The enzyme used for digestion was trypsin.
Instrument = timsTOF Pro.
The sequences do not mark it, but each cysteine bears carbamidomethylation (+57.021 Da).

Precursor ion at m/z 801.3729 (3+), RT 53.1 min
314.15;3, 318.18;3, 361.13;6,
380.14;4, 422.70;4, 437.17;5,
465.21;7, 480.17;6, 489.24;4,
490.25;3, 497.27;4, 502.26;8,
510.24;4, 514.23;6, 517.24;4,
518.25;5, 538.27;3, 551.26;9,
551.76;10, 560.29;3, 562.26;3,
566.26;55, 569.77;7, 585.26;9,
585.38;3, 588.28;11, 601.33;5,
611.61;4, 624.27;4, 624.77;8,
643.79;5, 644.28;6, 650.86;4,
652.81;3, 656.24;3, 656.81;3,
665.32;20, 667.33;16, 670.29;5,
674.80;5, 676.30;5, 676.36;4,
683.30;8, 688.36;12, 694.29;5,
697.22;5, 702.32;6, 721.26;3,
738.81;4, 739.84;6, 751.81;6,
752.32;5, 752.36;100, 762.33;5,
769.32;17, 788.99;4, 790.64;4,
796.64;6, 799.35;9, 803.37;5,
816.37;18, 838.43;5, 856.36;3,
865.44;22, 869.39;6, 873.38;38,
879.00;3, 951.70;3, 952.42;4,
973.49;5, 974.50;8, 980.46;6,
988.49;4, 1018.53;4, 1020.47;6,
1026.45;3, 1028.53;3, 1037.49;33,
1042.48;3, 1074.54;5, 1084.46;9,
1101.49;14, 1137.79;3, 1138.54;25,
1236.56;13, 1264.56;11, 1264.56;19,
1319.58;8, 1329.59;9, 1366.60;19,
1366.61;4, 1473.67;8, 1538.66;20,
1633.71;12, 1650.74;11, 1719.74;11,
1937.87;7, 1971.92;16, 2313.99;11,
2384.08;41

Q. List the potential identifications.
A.
1) KDCLANNGLDYTGDLSVTM[+15.9949]NGK 0.99

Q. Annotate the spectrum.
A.
- y3, 318.18
- int. DYT, 380.14
- int. DYTG, 437.17
- y4, 465.21
- a4, 489.24
- y10-18^2, 510.24
- b4, 517.24
- b10^2, 551.26
- b10^2+i, 551.76
- y5, 566.26
- y11^2, 569.77
- b5, 588.28
- b11-17^2, 624.27
- y6, 665.32
- b12-17^2, 674.80
- b12^2, 683.30
- y7-64, 688.36
- b6, 702.32
- y7, 752.36
- b14^2, 769.32
- b7-17, 799.35
- b7, 816.37
- b8-17, 856.36
- y8, 865.44
- b16^2, 869.39
- b8, 873.38
- y10-64, 973.49
- y9, 980.46
- y10-17, 1020.47
- y10, 1037.49
- y11-64, 1074.54
- b10-17, 1084.46
- b10, 1101.49
- y11, 1138.54
- a11, 1236.56
- b11, 1264.56
- b15-17, 1633.71
- b15, 1650.74
- b16-18, 1719.74
- b18, 1937.87

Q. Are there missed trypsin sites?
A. The enzyme failed to cut after K1, giving a count of 1.

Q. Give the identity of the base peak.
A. m/z 752.36, ion y7, the last 7 residues (SVTMNGK), charge 1+.

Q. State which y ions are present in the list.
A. y3, y4, y5, y6, y7, y8, y9, y10 and y11.

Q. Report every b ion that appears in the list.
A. b4, b5, b6, b7, b8, b10, b11, b12, b14, b15, b16 and b18.